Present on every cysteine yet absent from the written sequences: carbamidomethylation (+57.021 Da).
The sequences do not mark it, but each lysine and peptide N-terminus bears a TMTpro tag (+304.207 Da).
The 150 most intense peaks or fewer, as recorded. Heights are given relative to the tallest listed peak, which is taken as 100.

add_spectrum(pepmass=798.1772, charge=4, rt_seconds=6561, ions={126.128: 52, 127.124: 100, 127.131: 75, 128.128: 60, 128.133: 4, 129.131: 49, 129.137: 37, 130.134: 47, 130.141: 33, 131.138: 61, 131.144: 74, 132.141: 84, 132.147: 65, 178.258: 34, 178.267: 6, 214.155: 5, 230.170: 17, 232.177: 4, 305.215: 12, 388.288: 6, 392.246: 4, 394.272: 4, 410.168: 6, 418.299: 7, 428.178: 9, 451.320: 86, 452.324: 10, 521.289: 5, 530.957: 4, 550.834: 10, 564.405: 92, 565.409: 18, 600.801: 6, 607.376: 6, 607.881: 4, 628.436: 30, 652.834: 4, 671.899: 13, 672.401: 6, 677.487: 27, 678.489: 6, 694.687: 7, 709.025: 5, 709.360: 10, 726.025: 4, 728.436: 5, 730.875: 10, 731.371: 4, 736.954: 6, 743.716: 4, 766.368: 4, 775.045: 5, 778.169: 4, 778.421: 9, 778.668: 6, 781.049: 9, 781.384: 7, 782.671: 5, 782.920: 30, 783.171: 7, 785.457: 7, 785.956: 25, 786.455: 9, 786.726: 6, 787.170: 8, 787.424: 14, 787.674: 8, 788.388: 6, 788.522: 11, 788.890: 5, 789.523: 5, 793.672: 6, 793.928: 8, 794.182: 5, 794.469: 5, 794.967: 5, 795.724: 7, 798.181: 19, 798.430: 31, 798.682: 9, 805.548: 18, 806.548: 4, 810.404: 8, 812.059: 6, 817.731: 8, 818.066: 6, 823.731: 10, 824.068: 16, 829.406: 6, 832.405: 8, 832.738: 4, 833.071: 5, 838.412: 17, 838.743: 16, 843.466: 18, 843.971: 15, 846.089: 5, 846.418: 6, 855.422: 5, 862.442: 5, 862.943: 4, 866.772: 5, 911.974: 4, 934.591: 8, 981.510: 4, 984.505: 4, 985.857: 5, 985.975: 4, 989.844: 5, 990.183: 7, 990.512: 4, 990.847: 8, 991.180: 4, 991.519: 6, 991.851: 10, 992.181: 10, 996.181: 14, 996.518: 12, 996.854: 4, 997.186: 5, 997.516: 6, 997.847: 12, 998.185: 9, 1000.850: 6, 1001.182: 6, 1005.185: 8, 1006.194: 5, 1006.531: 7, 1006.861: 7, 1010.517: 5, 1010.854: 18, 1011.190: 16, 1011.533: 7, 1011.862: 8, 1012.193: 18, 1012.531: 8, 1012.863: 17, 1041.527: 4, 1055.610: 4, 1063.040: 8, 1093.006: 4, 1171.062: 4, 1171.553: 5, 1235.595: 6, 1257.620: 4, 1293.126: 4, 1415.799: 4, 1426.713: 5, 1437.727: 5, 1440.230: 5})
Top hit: SEFKLELDDVTSNMEQIIK + a calcium ion in place of two protons (+37.947 Da) (site open) [probable, 90%]
Annotation:
126.128,reporter
127.124,reporter
127.131,reporter
128.128,reporter
128.133,reporter
129.131,reporter
129.137,reporter
130.134,reporter
130.141,reporter
131.138,reporter
131.144,reporter
132.141,reporter
132.147,reporter
305.215,whole tag
392.246,b1
451.320,y1
452.324,y1 iso1
521.289,b2
550.834,b4(2+)
564.405,y2
565.409,y2 iso1
607.376,b5(2+)
607.881,b5(2+) iso1
671.899,b6(2+)
672.401,b6(2+) iso1
677.487,y3
678.489,y3 iso1
728.436,b7(2+)
785.956,b8(2+)
786.455,b8(2+) iso1
788.522,y4-NH3
789.523,y4-NH3 iso1
793.672,precursor-H2O(4+)
793.928,precursor-NH3(4+)
794.182,precursor-NH3(4+) iso1
798.181,precursor(4+)
798.430,precursor(4+) iso1
798.682,precursor(4+) iso2
805.548,y4
806.548,y4 iso1
810.404,y11(2+)
862.442,b9(2+)
862.943,b9(2+) iso1
911.974,b10(2+)
934.591,y5
1063.040,b13(2+)

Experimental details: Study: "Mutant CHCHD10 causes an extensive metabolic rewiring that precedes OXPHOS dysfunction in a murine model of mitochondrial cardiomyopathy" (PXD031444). Biological source: Mus musculus. enzyme=trypsin. The fragmentation method was HCD, and the measurements were made on Orbitrap Fusion Lumos.